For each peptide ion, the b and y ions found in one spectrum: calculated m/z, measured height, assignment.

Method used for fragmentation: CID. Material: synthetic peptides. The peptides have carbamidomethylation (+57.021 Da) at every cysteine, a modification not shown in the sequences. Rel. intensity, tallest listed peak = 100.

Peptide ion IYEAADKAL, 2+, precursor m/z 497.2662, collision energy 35
203.139; 6 <y2>
277.155; 55 <b2>
331.234; 6 <y3>
359.193; 4 <y7 2+>
396.200; 4 <b7 2+>
406.197; 22 <b3>
431.719; 29 <b8 2+>
440.724; 23 <y8 2+>
446.261; 13 <y4>
477.234; 16 <b4>
517.298; 26 <y5>
548.271; 7 <b5>
588.335; 41 <y6>
663.298; 10 <b6>
717.378; 100 <y7>
791.393; 17 <b7>
862.430; 63 <b8>
880.441; 8 <y8>

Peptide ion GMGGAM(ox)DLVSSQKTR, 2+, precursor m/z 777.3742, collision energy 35
276.167; 8 <y2>
404.262; 8 <y3>
532.320; 12 <y4>
590.803; 12 <y10 2+>
619.352; 29 <y5>
626.322; 8 <y11 2+>
636.212; 17 <b7>
654.832; 12 <y12 2+>
683.343; 54 <y13 2+>
690.318; 4 <b14 2+>
706.384; 100 <y6>
749.296; 25 <b8>
805.453; 54 <y7>
848.364; 8 <b9>
918.537; 50 <y8>
935.396; 4 <b10>
1033.564; 25 <y9>
1180.599; 8 <y10>

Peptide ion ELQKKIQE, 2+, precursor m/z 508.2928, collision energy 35
259.153; 1 <y4 2+>
276.119; 1 <y2>
387.229; 2 <y6 2+>
434.766; 4 <b7 2+>
443.771; 7 <y7 2+>
499.287; 100 <b4>
517.298; 2 <y4>
645.393; 4 <y5>
740.466; 2 <b6>
773.452; 2 <y6>

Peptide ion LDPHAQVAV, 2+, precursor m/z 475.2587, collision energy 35
189.123; 18 <y2>
229.118; 17 <b2>
288.192; 5 <y3>
361.203; 4 <y7 2+>
381.201; 8 <b7 2+>
416.719; 100 <b8 2+>
463.230; 5 <b4>
487.287; 3 <y5>
534.267; 5 <b5>
662.326; 14 <b6>
721.399; 35 <y7>
761.394; 39 <b7>
832.431; 38 <b8>
836.426; 1 <y8>

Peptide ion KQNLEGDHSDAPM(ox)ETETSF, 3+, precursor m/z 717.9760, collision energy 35
253.118; 11 <y2>
354.166; 7 <y3>
461.723; 1 <b8 2+>
483.209; 4 <y4>
505.239; 3 <b9 2+>
562.752; 5 <b10 2+>
584.256; 7 <y5>
598.271; 45 <b11 2+>
613.330; 3 <b5>
646.797; 3 <b12 2+>
670.352; 1 <b6>
770.299; 1 <y14 2+>
785.379; 36 <b7>
835.360; 29 <b15 2+>
891.362; 5 <y16 2+>
899.881; 88 <b16 2+>
950.405; 100 <b17 2+>
957.387; 12 <y8>
993.921; 100 <b18 2+>

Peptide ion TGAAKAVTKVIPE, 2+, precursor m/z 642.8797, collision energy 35
230.114; 2 <b3>
245.113; 40 <y2>
301.151; 2 <b4>
358.197; 4 <y3>
414.751; 2 <b9 2+>
428.761; 1 <y8 2+>
429.246; 3 <b5>
457.266; 9 <y4>
464.285; 3 <b10 2+>
492.808; 2 <y9 2+>
500.283; 4 <b6>
520.827; 14 <b11 2+>
528.327; 3 <y10 2+>
563.845; 2 <y11 2+>
569.353; 7 <b12 2+>
585.361; 6 <y5>
592.356; 2 <y12 2+>
599.351; 10 <b7>
686.408; 4 <y6>
700.399; 5 <b8>
785.477; 4 <y7>
828.494; 4 <b9>
856.514; 7 <y8>
927.562; 9 <b10>
984.609; 2 <y9>
1040.646; 100 <b11>
1137.699; 3 <b12>

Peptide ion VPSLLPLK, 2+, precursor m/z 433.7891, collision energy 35
147.113; 1 <y1>
197.128; 7 <b2>
357.250; 4 <y3>
384.255; 100 <y7 2+>
397.245; 1 <b4>
470.334; 4 <y4>
510.329; 2 <b5>
583.418; 2 <y5>
670.450; 18 <y6>
720.465; 2 <b7>
767.503; 7 <y7>

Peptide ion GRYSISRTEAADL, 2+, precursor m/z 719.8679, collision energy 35
410.725; 2 <b7 2+>
525.770; 10 <b9 2+>
561.289; 1 <b10 2+>
577.309; 1 <b5>
596.807; 5 <b11 2+>
654.321; 100 <b12 2+>
664.341; 11 <b6>
862.427; 1 <y8>
1062.543; 1 <y10>
1225.606; 2 <y11>